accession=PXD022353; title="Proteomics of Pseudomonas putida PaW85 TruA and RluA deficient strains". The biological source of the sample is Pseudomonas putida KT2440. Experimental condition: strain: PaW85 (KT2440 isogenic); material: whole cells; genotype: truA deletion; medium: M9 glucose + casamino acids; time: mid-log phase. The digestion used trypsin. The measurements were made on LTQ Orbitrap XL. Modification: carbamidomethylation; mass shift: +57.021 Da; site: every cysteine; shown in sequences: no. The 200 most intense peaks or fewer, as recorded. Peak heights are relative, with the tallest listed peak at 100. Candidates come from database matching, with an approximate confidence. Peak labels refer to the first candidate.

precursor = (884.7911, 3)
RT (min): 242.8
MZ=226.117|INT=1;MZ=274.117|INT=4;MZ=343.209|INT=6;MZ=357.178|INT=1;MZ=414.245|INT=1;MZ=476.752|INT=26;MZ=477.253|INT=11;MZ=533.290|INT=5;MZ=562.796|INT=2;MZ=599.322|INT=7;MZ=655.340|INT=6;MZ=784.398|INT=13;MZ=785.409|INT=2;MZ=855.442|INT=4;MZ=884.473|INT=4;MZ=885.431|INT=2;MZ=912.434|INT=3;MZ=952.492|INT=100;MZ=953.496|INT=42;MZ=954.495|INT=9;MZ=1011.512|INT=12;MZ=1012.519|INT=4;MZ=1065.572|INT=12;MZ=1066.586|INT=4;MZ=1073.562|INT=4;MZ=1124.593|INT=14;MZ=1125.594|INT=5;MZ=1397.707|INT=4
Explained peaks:
mz,ion
343.21,y3
414.25,y4
599.32,y6
784.40,y8
855.44,y9
952.49,y10
476.75,y10^2
1065.57,y11
533.29,y11^2
357.18,b4
655.34,b8
912.43,b10
1011.51,b11
1124.59,b12
226.12,int. PAG
477.25,y10^2 13C
953.50,y10 13C
954.50,y10 13C2
1012.52,b11 13C
1125.59,b12 13C
Candidates:
#1 AGIDAAGVEQVLFGCVLPAGQGQAPAR (0.80)
#2 AGLDAAGVEQVLFGCVLPAGQGQAPAR (0.10)
Observed mass: 2651.351 Da